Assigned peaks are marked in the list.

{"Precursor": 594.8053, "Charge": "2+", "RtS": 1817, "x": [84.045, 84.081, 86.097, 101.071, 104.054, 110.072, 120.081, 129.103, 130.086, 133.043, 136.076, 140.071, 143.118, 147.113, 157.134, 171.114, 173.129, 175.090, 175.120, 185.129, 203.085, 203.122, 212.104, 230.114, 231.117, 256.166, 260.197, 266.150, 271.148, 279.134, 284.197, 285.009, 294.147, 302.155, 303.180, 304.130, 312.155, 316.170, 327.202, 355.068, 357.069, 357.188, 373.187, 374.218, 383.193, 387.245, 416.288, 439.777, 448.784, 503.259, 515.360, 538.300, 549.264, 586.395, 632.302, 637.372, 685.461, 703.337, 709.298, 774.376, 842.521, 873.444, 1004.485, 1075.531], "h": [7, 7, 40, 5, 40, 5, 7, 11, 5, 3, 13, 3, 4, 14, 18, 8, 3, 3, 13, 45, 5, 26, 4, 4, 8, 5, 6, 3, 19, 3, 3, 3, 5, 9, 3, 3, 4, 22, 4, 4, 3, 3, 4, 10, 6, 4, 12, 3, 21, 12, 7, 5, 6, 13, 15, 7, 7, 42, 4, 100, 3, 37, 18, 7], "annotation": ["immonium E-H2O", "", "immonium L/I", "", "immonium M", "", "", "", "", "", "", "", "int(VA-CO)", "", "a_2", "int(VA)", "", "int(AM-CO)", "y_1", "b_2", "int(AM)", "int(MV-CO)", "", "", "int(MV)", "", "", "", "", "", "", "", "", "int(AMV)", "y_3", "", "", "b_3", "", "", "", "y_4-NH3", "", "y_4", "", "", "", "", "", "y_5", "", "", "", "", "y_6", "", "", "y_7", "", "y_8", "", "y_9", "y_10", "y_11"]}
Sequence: LAMVAAEEAGAR
Confidence in the match: firm
Modified residues: none
Molecular formula: C49H85N15O17S
Calculated mass: 1187.5969 Da
Matched intensity: 66%
Precursor neutral mass: 1187.596 Da

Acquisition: The origin of the sample is Fusarium graminearum. Conditions of this sample: extract: stress granule-enriched fraction. Digestion of the proteins employed trypsin. Measurements were performed with Q Exactive as the instrument.